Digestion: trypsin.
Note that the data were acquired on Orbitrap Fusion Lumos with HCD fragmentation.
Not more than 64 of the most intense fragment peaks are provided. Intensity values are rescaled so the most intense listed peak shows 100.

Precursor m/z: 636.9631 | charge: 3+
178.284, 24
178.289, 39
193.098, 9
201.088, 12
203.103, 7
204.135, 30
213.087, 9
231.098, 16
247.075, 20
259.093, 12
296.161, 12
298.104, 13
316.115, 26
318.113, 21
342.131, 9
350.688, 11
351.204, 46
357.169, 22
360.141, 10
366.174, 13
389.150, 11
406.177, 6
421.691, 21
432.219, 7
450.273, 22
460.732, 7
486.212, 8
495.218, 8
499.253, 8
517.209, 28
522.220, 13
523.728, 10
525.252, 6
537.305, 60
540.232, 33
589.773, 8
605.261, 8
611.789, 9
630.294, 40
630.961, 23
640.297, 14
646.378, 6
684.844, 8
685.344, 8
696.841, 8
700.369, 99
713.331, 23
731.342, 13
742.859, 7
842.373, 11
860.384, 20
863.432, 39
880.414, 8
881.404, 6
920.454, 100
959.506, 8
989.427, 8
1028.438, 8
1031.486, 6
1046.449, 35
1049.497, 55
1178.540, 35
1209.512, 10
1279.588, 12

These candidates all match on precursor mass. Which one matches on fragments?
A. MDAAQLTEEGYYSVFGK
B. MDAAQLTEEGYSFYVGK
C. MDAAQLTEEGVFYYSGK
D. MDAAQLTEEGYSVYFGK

A; MDAAQLTEEGYYSVFGK.

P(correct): 99%
Peak annotations:
ion	m/z
int TE-CO	203.10
y2	204.14
int TE-H2O	213.09
int TE	231.10
b2	247.08
int EE	259.09
int EEG-H2O	298.10
int EEG	316.12
b3	318.11
int TEE-H2O	342.13
y6++	350.69
y3	351.20
int TEE	360.14
b4	389.15
y7++	432.22
y4	450.27
y8++	460.73
b5	517.21
y9++	525.25
y5	537.31
y10++	589.77
b6	630.29
p-H2O+++	630.96
y11++	640.30
y12++	696.84
y6	700.37
b7-H2O	713.33
b7	731.34
b8-H2O	842.37
b8	860.38
y7	863.43
y16-H2O++	880.41
y8	920.45
b9	989.43
b10-H2O	1028.44
y9-H2O	1031.49
b10	1046.45
y9	1049.50
y10	1178.54
b11	1209.51
y11	1279.59